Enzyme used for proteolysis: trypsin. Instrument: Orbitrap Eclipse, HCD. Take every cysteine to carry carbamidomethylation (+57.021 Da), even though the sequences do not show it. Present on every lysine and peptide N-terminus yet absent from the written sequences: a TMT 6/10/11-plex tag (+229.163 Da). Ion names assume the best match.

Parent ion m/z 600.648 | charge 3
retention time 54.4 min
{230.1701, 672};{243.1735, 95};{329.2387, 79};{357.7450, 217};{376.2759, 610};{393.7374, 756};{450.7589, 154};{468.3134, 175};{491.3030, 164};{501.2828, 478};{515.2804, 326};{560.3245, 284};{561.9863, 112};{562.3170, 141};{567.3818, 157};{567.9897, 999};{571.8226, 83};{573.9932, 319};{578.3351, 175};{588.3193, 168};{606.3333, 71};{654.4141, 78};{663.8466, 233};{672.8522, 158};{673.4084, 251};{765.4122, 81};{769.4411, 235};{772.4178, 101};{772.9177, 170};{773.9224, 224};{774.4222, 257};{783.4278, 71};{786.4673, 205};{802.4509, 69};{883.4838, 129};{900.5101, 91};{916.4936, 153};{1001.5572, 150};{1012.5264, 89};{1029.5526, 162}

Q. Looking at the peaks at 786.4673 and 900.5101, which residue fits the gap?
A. With a residue mass of 114.0429, asparagine (N) matches the gap of 114.0428.

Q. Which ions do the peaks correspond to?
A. tag ion = 230.1701; b2++ = 243.1735; b1+ = 329.2387; y1+ = 376.2759; b5++ = 393.7374; b6++ = 450.7589; b2-NH3+ = 468.3134; y2+ = 491.3030; b7++ = 515.2804; y3-H3PO4+ = 560.3245; b3-NH3+ = 567.3818; prec-H3PO4+++ = 567.9897; b8++ = 571.8226; b9-H3PO4++ = 606.3333; b4-NH3+ = 654.4141; b10-H3PO4++ = 663.8466; y4-H3PO4+ = 673.4084; b5-NH3+ = 769.4411; b5+ = 786.4673; y5-H3PO4+ = 802.4509; b6-NH3+ = 883.4838; b6+ = 900.5101; y6-H3PO4+ = 916.4936; a7+ = 1001.5572; b7-NH3+ = 1012.5264; b7+ = 1029.5526

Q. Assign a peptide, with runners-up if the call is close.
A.
  VRVSDNELS(ph)DK [high, 99%]

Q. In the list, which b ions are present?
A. b1, b2, b5, b6, b7 and b8.

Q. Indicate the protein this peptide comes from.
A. Eukaryotic translation initiation factor 3 subunit B (PF3D7_0517700, Q8I3T1), residues 2 to 12.

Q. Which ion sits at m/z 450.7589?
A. That's b6++ at m/z 450.7589, in other words the first 6 residues (VRVSDN), charge 2+.

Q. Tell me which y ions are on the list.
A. y1 and y2.